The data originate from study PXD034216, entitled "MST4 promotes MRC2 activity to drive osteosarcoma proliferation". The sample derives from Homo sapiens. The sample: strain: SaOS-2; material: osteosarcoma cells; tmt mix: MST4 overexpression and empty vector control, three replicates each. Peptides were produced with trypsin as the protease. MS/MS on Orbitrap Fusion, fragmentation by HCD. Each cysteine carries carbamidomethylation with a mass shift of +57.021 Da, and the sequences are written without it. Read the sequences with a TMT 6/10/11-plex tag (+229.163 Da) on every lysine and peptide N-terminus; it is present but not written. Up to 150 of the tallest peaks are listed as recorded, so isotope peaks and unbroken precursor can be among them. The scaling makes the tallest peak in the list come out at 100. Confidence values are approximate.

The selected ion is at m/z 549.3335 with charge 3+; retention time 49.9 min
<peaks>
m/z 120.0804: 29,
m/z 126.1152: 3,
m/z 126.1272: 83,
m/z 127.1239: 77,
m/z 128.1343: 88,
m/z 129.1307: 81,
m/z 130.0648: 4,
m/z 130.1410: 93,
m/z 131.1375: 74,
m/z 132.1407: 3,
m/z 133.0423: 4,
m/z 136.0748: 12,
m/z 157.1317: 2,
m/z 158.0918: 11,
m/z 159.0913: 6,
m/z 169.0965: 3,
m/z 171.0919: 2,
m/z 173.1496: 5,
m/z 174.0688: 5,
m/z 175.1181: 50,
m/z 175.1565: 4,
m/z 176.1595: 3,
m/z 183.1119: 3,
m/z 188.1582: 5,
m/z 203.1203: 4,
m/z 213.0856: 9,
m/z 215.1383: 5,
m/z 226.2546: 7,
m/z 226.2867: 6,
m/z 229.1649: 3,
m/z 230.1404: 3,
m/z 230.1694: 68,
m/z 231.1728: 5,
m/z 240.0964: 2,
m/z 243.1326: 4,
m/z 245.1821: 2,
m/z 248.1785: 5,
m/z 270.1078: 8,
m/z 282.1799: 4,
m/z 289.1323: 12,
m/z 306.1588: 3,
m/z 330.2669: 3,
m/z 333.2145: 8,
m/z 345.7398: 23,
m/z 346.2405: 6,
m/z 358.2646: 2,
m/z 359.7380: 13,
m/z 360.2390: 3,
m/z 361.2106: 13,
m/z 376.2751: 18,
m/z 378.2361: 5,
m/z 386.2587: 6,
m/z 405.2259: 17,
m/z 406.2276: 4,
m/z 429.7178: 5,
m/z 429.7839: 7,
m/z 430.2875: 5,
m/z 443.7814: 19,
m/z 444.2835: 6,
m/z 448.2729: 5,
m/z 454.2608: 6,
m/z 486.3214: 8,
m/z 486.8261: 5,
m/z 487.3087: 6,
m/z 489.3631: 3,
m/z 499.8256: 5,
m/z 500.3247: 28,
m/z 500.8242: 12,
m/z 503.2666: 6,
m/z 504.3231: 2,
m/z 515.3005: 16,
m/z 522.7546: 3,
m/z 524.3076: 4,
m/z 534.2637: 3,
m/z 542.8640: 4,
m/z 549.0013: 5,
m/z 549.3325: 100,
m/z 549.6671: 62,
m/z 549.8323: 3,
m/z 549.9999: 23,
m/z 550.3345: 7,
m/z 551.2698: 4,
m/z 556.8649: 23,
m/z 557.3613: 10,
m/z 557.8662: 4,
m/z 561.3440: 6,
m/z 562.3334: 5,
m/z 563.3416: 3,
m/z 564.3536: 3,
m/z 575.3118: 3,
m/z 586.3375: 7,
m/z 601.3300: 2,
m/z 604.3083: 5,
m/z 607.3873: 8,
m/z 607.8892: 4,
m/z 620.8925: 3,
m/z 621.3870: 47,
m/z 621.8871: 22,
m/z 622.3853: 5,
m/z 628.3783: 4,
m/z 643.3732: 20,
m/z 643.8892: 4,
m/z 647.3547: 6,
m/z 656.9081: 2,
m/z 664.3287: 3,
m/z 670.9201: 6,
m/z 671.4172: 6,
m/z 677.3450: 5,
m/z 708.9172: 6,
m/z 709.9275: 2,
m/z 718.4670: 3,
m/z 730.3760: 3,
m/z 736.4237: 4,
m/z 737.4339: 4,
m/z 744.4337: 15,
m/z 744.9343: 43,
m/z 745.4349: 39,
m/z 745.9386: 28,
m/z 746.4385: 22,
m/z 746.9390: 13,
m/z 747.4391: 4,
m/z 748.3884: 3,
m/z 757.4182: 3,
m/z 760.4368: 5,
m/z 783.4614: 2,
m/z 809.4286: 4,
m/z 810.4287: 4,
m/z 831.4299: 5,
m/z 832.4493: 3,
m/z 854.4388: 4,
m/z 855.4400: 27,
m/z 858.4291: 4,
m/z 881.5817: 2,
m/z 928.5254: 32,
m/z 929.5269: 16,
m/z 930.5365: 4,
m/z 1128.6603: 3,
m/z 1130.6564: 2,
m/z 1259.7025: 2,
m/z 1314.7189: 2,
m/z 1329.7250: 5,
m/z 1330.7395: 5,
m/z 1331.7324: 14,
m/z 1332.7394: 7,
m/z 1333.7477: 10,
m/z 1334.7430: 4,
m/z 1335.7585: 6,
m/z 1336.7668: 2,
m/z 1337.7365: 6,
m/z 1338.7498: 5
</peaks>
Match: MKPALLEVMR - 99%
Share of listed intensity explained: 62%
Protein: Carbohydrate sulfotransferase 11 (CHST11, Q9NPF2)
Organism: Homo sapiens
Order not fixed by the main ion series: P3-A4
Explained peaks: reporter = 126.1152; reporter = 126.1272; reporter = 127.1239; reporter = 128.1343; reporter = 129.1307; reporter = 130.1410; reporter = 131.1375; reporter iso1 = 132.1407; y1-NH3+ = 158.0918; y1+ = 175.1181; y3++ = 203.1203; intact tag = 230.1694; intact tag iso1 = 231.1728; PAL internal = 282.1799; y2-NH3+ = 289.1323; y2+ = 306.1588; a1+ = 333.2145; b2++ = 359.7380; b2++ iso1 = 360.2390; b1+ = 361.2106; y3+ = 405.2259; y3+ iso1 = 406.2276; b4++ = 443.7814; b4++ iso1 = 444.2835; b5++ = 500.3247; b5++ iso1 = 500.8242; PALLE internal = 524.3076; y4+ = 534.2637; precursor+++ = 549.3325; precursor+++ iso1 = 549.6671; precursor+++ iso2 = 549.9999; precursor+++ iso3 = 550.3345; b6++ = 556.8649; b6++ iso1 = 557.3613; b6++ iso2 = 557.8662; b7++ = 621.3870; b7++ iso1 = 621.8871; b7++ iso2 = 622.3853; y5+ = 647.3547; b8++ = 670.9201; b8++ iso1 = 671.4172; b2+ = 718.4670; y6+ = 760.4368; y8+ = 928.5254; y8+ iso1 = 929.5269; y8+ iso2 = 930.5365